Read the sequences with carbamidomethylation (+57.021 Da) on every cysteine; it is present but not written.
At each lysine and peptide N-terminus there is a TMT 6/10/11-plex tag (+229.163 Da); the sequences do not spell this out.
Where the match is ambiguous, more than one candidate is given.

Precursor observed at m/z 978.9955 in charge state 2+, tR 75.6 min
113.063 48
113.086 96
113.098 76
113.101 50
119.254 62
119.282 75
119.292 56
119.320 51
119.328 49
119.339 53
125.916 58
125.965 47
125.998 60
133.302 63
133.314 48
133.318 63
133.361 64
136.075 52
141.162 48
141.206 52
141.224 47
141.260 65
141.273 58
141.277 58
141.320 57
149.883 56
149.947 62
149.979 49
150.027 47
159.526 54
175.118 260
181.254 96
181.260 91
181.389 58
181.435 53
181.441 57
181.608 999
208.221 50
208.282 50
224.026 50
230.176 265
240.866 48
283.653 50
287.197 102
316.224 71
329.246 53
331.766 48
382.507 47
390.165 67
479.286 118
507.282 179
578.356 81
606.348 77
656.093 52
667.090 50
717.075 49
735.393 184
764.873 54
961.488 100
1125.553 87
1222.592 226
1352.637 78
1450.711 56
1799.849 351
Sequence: GGYVEPEYVQ(+0.98)AMLDR
ID confidence: 0.75
Could also be: GGYVEPEYVQAMLDR as its M+1 isotope [0.10]
The extra dalton could be deamidation or an isotope peak.
Observed mass: 1955.976 Da
Marked peaks under the best match: 175.12 (y1), 1125.55 (y9), 1222.59 (y10), 1450.71 (y12), 287.20 (b1), 507.28 (b3), 606.35 (b4), 735.39 (b5), 961.49 (b7), 1352.64 (b10), 316.22 (a2), 479.29 (a3), 578.36 (a4), 136.08 (immonium Y)

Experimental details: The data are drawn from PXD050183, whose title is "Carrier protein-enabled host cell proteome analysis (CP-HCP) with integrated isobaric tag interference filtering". The sample was taken from Escherichia coli. The sample: strain: DH5-alpha; material: cell lysate digest; medium: LB broth. Cleavage enzyme: trypsin. The instrument in this experiment was Orbitrap Fusion; ions were fragmented by HCD.